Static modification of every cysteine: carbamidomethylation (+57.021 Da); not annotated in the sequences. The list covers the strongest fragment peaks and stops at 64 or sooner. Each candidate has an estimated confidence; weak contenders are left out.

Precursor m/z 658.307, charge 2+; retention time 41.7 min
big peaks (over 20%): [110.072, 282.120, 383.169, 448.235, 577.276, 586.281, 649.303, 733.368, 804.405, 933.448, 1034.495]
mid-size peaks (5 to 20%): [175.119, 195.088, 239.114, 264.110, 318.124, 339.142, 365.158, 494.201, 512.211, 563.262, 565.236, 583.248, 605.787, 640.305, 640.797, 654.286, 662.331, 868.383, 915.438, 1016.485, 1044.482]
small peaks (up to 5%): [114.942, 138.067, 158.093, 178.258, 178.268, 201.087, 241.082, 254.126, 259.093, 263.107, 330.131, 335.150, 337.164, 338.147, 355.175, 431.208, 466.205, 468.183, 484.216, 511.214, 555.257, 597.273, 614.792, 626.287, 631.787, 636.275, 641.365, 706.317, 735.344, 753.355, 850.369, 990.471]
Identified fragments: [(175.119, "y1 +R"), (335.150, "y2 +C"), (448.235, "y3 +L"), (563.262, "y4 +D"), (662.331, "y5 +V"), (733.368, "y6 +A"), (804.405, "y7 +A"), (933.448, "y8 +E"), (1034.495, "y9 +T"), (586.281, "y10 2+ +H"), (614.792, "y11 2+ +G"), (282.120, "b3 +SGH"), (383.169, "b4 +T"), (512.211, "b5 +E"), (583.248, "b6 +A"), (654.286, "b7 +A"), (753.355, "b8 +V"), (868.383, "b9 +D"), (158.093, "y1-NH3"), (318.124, "y2-NH3"), (431.208, "y3-NH3"), (915.438, "y8-H2O"), (1016.485, "y9-H2O"), (577.276, "y10-H2O 2+"), (605.787, "y11-H2O 2+"), (264.110, "b3-H2O"), (365.158, "b4-H2O"), (494.201, "b5-H2O"), (565.236, "b6-H2O"), (636.275, "b7-H2O"), (735.344, "b8-H2O"), (850.369, "b9-H2O"), (254.126, "a3"), (355.175, "a4"), (484.216, "a5"), (555.257, "a6"), (626.287, "a7"), (649.303, "p-H2O 2+"), (195.088, "internal GH"), (201.087, "internal EA"), (239.114, "internal HT"), (110.072, "immonium H")]
Best candidate: SGHTEAAVDLCR (0.99)
Mods: only the fixed ones; Calculated mass: 1314.5986 Da; Explained intensity: 91%; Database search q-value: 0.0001; Neutral mass: 1314.599 Da; Residues whose order the peaks leave open: none

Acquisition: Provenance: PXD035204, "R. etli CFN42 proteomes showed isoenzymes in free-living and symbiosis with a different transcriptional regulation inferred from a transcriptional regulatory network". Sampled organism(s): Rhizobium etli CFN 42. Recorded for this sample: strain: CFN42; material: free-living cells; setting: free-living culture; time: 6 h growth; medium: minimal medium with ammonium chloride and succinate. Digestion enzyme: trypsin. Mass spectrometer: LTQ. Fragmentation method: HCD.